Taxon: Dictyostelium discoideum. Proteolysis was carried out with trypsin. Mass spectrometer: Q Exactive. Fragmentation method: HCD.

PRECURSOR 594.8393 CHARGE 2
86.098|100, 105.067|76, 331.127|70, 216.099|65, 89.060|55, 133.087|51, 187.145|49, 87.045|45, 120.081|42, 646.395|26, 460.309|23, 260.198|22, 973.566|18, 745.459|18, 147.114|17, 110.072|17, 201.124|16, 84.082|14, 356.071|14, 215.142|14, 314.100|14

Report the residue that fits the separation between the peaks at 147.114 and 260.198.
Gap 113.084: leucine or isoleucine (L/I), residue mass 113.084.

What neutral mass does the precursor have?
1187.664 Da [(m/z − 1.00728) × 2].

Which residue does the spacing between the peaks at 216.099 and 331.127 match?
A residue mass of 115.027, that of aspartate (D), matches the observed gap of 115.028.

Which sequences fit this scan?
SQDLVWSIIK - 99%

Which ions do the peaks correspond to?
y1+ +K = 147.114, y2+ +I = 260.198, y4+ +SI = 460.309, y5+ +W = 646.395, y6+ +V = 745.459, y8+ +DL = 973.566, b2+ +SQ = 216.099, b3+ +D = 331.127, b3-NH3+ = 314.100, internal SI = 201.124, K-NH3 immonium = 84.082, L/I immonium = 86.098

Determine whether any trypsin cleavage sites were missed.
There are none.

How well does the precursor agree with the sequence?
Since the calculated m/z is 594.8348, the error works out to +7.6 ppm.

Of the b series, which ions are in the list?
b2 and b3.

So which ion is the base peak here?
m/z 86.098 corresponds to L/I immonium, i.e. the immonium ion of leucine or isoleucine.